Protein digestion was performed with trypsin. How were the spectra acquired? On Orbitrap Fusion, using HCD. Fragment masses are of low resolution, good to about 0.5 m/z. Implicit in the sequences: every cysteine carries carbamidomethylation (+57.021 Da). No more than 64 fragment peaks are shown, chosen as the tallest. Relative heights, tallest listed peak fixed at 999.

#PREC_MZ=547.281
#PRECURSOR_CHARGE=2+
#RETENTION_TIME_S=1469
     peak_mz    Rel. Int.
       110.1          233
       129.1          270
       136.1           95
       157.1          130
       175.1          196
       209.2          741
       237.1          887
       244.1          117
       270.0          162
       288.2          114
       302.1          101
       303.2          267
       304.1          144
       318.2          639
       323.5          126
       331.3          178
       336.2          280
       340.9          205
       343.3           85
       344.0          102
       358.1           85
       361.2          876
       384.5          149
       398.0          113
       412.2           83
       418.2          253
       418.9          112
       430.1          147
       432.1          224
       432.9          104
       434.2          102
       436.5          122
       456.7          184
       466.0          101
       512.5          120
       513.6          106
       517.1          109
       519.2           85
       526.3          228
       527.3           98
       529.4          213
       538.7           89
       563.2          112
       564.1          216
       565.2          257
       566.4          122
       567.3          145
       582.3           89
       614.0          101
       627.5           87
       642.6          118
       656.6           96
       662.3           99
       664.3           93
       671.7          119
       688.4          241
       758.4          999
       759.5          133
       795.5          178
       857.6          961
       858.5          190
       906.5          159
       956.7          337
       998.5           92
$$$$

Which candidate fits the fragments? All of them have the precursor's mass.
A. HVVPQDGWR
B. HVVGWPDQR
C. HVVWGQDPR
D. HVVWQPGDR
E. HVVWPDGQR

A
Matched b and y ions stand at 10 for A, 8 for B, 7 for C, 6 for D and 7 for E.

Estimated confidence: confident, 99%
Assignments:
| m/z | ion |
|---|---|
| 758.4 | y6 |
| 857.6 | y7 |
| 237.1 | b2 |
| 361.2 | y2 |
| 209.2 | a2 |
| 318.2 | b3-H2O |
| 956.7 | y8 |
| 336.2 | b3 |
| 418.2 | y3 |
| 175.1 | y1 |
| 858.5 | y7+i |
| 331.3 | y5^2 |
| 759.5 | y6+i |
| 157.1 | y1-H2O |